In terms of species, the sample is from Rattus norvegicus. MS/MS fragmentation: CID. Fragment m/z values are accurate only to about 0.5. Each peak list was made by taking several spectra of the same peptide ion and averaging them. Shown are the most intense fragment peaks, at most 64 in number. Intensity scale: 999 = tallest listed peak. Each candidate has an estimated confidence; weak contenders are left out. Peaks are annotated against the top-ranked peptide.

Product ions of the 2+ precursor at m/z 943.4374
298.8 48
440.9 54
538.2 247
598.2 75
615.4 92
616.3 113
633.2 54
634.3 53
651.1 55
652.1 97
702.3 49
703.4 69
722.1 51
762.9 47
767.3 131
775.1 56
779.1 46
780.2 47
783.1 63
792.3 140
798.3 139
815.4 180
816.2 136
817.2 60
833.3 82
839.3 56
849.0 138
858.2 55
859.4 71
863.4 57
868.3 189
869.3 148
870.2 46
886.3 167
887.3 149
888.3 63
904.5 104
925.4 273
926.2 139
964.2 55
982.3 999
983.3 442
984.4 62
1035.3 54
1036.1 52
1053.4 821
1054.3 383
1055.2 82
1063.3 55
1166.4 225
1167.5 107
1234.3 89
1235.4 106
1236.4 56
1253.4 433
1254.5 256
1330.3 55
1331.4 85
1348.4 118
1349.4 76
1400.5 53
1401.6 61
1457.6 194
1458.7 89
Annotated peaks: 982.3: y10; 1053.4: y11; 983.3: y10 M+1; 1253.4: y13; 1054.3: y11 M+1; 925.4: y9; 1254.5: y13 M+1; 538.2: y5; 1166.4: y12; 1457.6: y15; 868.3: y8; 815.4: b9-18; 886.3: b10-18; 767.3: y7; 1348.4: b15; 616.3: b7-17; 1167.5: y12 M+1; 1235.4: y13-18; 904.5: b10; 652.1: y6; 1458.7: y15 M+1; 833.3: b9; 1349.4: b15 M+1; 633.2: b7; 1035.3: y11-18; 1400.5: y14; 702.3: b8-18
What it could be:
  GNSGLGFSIAGGTDNPHIGD [0.99]
Residues whose order the peaks leave open: G1-L5, P16-D20